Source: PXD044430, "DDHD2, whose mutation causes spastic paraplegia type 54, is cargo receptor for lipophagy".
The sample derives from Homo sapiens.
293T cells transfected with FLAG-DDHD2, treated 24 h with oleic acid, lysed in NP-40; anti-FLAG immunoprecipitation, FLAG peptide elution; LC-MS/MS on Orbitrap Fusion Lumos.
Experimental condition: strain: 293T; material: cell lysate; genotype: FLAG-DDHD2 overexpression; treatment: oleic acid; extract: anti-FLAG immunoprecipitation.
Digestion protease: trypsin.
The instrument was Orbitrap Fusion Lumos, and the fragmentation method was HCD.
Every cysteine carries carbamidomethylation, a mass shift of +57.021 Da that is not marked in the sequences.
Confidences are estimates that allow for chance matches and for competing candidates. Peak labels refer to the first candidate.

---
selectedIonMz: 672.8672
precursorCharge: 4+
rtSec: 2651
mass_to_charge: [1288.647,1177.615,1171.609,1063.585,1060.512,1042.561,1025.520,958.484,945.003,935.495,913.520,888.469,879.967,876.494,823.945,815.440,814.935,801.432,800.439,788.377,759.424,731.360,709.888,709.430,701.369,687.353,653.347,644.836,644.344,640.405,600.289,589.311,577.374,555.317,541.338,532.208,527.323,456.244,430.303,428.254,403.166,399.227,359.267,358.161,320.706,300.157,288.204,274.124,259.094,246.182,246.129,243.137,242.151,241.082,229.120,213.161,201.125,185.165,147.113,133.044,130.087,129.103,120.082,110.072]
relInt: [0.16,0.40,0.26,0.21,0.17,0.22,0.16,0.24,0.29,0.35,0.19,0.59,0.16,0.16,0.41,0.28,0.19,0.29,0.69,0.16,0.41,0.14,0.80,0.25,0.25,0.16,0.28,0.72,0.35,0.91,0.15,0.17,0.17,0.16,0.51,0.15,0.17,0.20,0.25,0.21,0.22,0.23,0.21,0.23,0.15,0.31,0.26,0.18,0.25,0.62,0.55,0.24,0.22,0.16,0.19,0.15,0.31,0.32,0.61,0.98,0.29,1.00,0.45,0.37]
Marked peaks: y1-H2O = 129.103, imm(C(cam)) = 133.044, b6 = 640.405, y12 2+ = 709.888, y11-NH3 2+ = 644.836, b7 = 800.439, y2 = 246.182, y1 = 147.113, y15 2+ = 888.469, int(CL-CO) = 246.129, b5 = 541.338, imm(F) = 120.082, y14 2+ = 823.945, y13 2+ = 759.424, y10 = 1177.615, y11-H2O 2+ = 644.344, y8 = 935.495, int(LV-CO) = 185.165, int(EV-CO) = 201.125, int(GEL) = 300.157, y16 2+ = 945.003, y1-NH3 = 130.087, y11 2+ = 653.347, y14-NH3 2+ = 815.440, b10 = 1171.609, y12-NH3 2+ = 701.369, int(EE) = 259.094, y4 = 430.303, int(EL) = 243.137, int(EEV) = 358.161, int(GELV) = 399.227, int(CLE) = 403.166, b9 = 1042.561, int(LQ) = 242.151, y9 = 1063.585, y3 = 359.267, b4 = 428.254, int(EV) = 229.120, y14-H2O 2+ = 814.935, b8 = 913.520, int(CL) = 274.124, y10 2+ = 589.311, y5 = 577.374, y11-NH3 = 1288.647, int(EE-H2O) = 241.082, b6 2+ = 320.706, int(CLEE) = 532.208, int(LV) = 213.161
Peptide call: LKGELVCLEEVLQNKDNEFALVK
Match probability: 0.99
Chemical formula: C119H198N30O38S; Calculated monoisotopic mass: 2687.4204 Da; Mass error: +7.2 ppm; Share of listed intensity explained: 84%; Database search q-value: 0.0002; Protein match: RB1-inducible coiled-coil protein 1 (RB1CC1, Q8TDY2); Protein positions: 895-917; Organism: Homo sapiens; Observed mass: 2687.440 Da